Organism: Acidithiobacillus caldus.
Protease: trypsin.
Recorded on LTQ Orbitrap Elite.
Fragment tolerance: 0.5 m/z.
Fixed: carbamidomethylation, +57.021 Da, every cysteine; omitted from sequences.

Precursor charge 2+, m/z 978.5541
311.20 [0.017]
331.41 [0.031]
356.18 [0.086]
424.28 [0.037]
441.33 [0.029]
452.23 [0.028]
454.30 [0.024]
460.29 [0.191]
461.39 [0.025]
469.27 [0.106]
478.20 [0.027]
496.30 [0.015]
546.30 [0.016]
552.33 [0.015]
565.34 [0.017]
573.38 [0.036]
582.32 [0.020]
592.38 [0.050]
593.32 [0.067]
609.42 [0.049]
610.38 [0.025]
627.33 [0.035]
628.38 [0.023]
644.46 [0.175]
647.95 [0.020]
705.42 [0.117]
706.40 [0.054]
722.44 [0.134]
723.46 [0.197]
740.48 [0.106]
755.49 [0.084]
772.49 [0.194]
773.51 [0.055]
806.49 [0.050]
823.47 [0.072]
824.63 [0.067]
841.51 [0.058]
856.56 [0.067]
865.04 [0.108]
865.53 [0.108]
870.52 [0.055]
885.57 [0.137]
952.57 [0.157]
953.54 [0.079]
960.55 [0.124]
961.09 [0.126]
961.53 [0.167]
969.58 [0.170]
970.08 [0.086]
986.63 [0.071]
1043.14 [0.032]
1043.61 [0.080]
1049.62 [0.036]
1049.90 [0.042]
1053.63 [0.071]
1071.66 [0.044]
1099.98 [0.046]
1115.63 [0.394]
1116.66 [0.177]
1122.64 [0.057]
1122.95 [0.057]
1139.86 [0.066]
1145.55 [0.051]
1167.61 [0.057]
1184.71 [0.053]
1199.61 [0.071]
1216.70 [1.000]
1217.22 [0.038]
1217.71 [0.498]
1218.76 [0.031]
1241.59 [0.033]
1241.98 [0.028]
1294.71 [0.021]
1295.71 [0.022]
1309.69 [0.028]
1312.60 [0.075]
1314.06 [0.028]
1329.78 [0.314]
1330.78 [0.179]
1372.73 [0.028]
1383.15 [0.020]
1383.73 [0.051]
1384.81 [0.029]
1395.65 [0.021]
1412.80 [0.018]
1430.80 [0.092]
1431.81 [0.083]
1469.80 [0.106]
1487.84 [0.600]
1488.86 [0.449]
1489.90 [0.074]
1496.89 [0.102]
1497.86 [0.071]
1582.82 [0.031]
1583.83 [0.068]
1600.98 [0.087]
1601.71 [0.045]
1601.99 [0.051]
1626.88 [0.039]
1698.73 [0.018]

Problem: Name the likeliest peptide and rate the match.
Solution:
* LNQIGTLTETLQAIELAK (99%)

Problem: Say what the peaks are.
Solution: 460.29 y4 | 573.38 y5 | 644.46 y6 | 772.49 y7 | 885.57 y8 | 986.63 y9 | 1115.63 y10 | 1216.70 y11 | 1329.78 y12 | 1430.80 y13 | 1487.84 y14 | 1600.98 y15 | 865.04 y16(2+) | 356.18 b3 | 469.27 b4 | 627.33 b6 | 740.48 b7 | 841.51 b8 | 1071.66 b10 | 1184.71 b11 | 1383.73 b13 | 1496.89 b14 | 755.49 y7-NH3 | 1199.61 y11-NH3 | 1412.80 y13-H2O | 1469.80 y14-H2O | 1583.83 y15-NH3 | 452.23 b4-NH3 | 609.42 b6-H2O | 722.44 b7-H2O | 723.46 b7-NH3 | 823.47 b8-H2O | 952.57 b9-H2O | 1053.63 b10-H2O | 1167.61 b11-NH3 | 1294.71 b12-H2O | 1295.71 b12-NH3 | 441.33 a4 | 1043.61 a10 | 461.39 y4 M+1 | 773.51 y7 M+1 | 1116.66 y10 M+1 | 1330.78 y12 M+1 | 1384.81 b13 M+1 | 1431.81 y13 M+1 | 1488.86 y14 M+1 | 1497.86 b14 M+1